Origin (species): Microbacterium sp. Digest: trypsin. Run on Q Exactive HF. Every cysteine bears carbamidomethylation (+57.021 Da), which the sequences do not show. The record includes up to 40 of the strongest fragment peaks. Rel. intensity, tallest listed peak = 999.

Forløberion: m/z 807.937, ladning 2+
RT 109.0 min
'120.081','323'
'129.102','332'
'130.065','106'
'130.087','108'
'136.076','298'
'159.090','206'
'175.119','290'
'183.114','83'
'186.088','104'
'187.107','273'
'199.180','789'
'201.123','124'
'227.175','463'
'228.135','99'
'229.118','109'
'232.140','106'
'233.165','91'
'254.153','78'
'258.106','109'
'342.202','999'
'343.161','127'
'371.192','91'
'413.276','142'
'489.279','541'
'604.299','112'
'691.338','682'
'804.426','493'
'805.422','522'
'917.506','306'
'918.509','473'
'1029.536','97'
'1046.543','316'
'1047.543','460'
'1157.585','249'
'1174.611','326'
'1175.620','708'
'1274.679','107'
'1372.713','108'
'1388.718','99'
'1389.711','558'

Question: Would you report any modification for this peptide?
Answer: Nope.

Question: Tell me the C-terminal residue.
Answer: The residue is arginine (R).

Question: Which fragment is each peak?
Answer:
175.119 y1
232.140 y2
489.279 y5
604.299 y6
691.338 y7
804.426 y8
917.506 y9
1046.543 y10
1174.611 y11
1388.718 y13
227.175 b2
342.202 b3
1157.585 y11-17
199.180 a2
183.114 int LS-18
201.123 int LS
228.135 int VQ
229.118 int LD
343.161 int DVQ
371.192 int QEL

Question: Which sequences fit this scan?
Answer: LLDVQELLSDSGLGR
Chance of being right: 0.99
Next best: nothing close

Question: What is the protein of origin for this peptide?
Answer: Chromosome partition protein Smc (smc, A0A4Y3QPT8, Microbacterium testaceum), residues 121 to 135; it is shared, with other genes numbering 2.

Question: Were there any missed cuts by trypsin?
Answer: Missed cleavages: none.

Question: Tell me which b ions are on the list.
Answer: b2 and b3.

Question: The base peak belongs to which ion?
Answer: m/z 342.202 = b3; the first 3 residues (LLD), charge 1+.